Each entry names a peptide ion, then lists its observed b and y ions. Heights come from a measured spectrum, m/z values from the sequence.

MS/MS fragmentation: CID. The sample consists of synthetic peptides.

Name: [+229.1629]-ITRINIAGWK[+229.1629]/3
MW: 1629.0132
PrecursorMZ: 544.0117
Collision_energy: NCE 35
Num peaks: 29
188.642 3 y1++
281.681 3 y2++
300.705 12 b3++
343.254 12 b1+
345.710 1 y4++
376.276 44 y1+
402.252 4 y5++
414.269 33 b5++
444.302 8 b2+
459.274 1 y6++
470.811 17 b6++
506.329 38 b7++
515.816 4 y7++
562.355 23 y2+
593.867 3 y8++
600.403 4 b3+
619.377 100 y3+
627.880 18 b9++
644.390 26 y9++
690.414 54 y4+
713.487 1 b4+
803.498 10 y5+
827.530 3 b5+
917.541 4 y6+
940.614 4 b6+
1011.651 4 b7+
1030.625 3 y7+
1068.673 3 b8+
1254.752 3 b9+

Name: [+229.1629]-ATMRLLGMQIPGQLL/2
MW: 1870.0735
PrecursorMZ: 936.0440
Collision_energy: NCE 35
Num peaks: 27
301.207 2 b1+
527.319 35 y5+
533.295 1 b3+
616.346 25 b9++
640.403 5 y6+
672.888 40 b10++
689.397 3 b4+
721.415 6 b11++
735.420 1 y13++
749.925 7 b12++
768.461 2 y7+
785.944 2 y14++
802.481 3 b5+
813.955 61 b13++
870.497 100 b14++
899.502 3 y8+
915.565 14 b6+
956.523 1 y9+
972.586 5 b7+
1103.627 11 b8+
1231.685 16 b9+
1338.793 2 y12+
1344.769 88 b10+
1469.833 2 y13+
1498.844 2 b12+
1570.881 4 y14+
1626.902 1 b13+

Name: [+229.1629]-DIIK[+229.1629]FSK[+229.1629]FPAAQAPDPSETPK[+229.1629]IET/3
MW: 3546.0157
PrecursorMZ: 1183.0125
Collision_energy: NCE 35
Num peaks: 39
345.197 1 b1+
458.281 2 b2+
571.365 2 b3+
721.882 1 y11++
757.401 1 y12++
760.494 11 b7++
816.503 22 y5+
834.029 24 b8++
882.555 2 b9++
917.551 9 y6+
918.074 18 b10++
928.623 8 b4+
940.994 2 y16++
953.592 34 b11++
1014.528 2 y17++
1017.621 55 b12++
1046.593 3 y7+
1053.140 55 b13++
1075.692 6 b5+
1101.666 2 b14++
1133.625 2 y8+
1162.724 3 b6+
1230.678 100 y9+
1236.673 4 y19++
1251.222 1 b17++
1310.207 4 y20++
1315.744 7 b18++
1345.705 4 y10+
1366.267 2 b19++
1442.758 41 y11+
1488.836 3 y21++
1513.795 10 y12+
1519.982 5 b7+
1641.853 2 y13+
1667.050 10 b8+
1712.890 3 y14+
1835.140 1 b10+
1880.980 6 y16+
1906.177 1 b11+

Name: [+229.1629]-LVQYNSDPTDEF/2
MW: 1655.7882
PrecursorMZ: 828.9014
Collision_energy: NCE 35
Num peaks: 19
295.129 3 y2+
343.254 4 b1+
410.156 1 y3+
442.323 14 b2+
570.381 15 b3+
608.256 60 y5+
723.283 10 y6+
733.445 20 b4+
810.315 20 y7+
847.488 12 b5+
924.358 10 y8+
934.520 19 b6+
1049.547 100 b7+
1087.422 9 y9+
1146.599 1 b8+
1215.480 9 y10+
1247.647 8 b9+
1314.548 2 y11+
1362.674 13 b10+

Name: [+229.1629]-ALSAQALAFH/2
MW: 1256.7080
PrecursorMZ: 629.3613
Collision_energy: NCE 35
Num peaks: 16
301.207 4 b1+
303.145 28 y2+
374.182 18 y3+
414.291 7 b2+
487.266 8 y4+
501.323 5 b3+
558.303 8 y5+
572.361 6 b4+
700.419 19 b5+
757.399 1 y7+
771.456 48 b6+
844.431 3 y8+
884.540 51 b7+
955.577 100 b8+
957.515 7 y9+
1102.646 99 b9+

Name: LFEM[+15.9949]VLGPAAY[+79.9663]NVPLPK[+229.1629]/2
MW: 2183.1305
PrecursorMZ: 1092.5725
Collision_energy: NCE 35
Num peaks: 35
376.276 11 y1+
473.328 62 y2+
537.238 3 b4+
586.413 6 y3+
605.825 2 y8++
636.306 6 b5+
641.344 2 y9++
683.465 100 y4+
689.870 1 y10++
718.381 4 y11++
749.390 10 b6+
782.534 11 y5+
806.412 11 b7+
824.457 1 y13++
896.577 8 y6+
897.975 12 y14++
903.464 5 b8+
962.496 5 y15++
974.502 7 b9+
1036.031 9 y16++
1045.539 15 b10+
1139.606 15 y7+
1210.643 9 y8+
1281.681 9 y9+
1288.568 5 b11+
1378.733 33 y10+
1402.611 7 b12+
1435.755 43 y11+
1501.680 50 b13+
1548.839 12 y12+
1598.732 3 b14+
1647.907 2 y13+
1711.817 13 b15+
1808.869 4 b16+
1923.985 1 y15+

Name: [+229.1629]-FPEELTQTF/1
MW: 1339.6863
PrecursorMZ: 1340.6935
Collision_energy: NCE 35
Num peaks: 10
377.239 12 b1+
474.291 2 b2+
603.334 49 b3+
732.377 100 b4+
738.367 2 y6+
845.461 68 b5+
946.508 63 b6+
964.462 68 y8+
1074.567 63 b7+
1175.615 46 b8+

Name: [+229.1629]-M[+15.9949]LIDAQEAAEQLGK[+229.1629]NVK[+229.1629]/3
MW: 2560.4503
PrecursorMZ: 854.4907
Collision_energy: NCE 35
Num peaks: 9
376.276 17 y1+
622.908 33 y7++
718.401 33 b4+
758.467 17 y10++
822.988 17 y11++
922.536 100 y13++
1003.666 17 y5+
1036.591 33 y15++
1093.133 50 y16++